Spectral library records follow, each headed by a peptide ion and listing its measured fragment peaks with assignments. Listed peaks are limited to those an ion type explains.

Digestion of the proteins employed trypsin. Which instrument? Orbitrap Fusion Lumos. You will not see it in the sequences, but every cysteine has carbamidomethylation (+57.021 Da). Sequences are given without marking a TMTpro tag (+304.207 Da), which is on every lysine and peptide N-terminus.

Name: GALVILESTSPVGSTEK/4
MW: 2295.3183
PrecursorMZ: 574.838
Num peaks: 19
243.13 7 int. LE
254.15 4 int. PVG
305.21 8 tag ion
433.27 16 b2
451.32 46 y1
511.30 11 y7^2+
546.36 79 b3
580.36 28 y2
617.43 3 a4
645.42 100 b4
681.41 13 y3
758.51 41 b5
768.44 9 y4
807.45 7 y5-H2O
825.46 20 y5
871.59 5 b6
924.53 5 y6
1000.64 3 b7
1021.59 7 y7
Probability correct: 99%

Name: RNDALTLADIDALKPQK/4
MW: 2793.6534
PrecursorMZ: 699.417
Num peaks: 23
226.12 4 int. PQ
305.21 26 tag ion
345.70 18 b3^2+
451.32 55 y1
488.28 15 b6^2+
544.82 13 b7^2+
554.87 13 y4^2+
579.38 9 y2
580.34 14 b8^2+
611.41 8 y5^2+
637.85 61 b9^2+
646.93 13 y6^2+
676.43 100 y3
704.44 10 y7^2+
707.08 7 b14^3+
751.91 33 b11^2+
787.43 16 b12^2+
787.93 22 b12^2+ iso1
854.02 12 y10^2+
1060.12 11 b14^2+
1060.63 21 b14^2+ iso1
1274.71 12 b9
1502.81 6 b11
Probability correct: 99%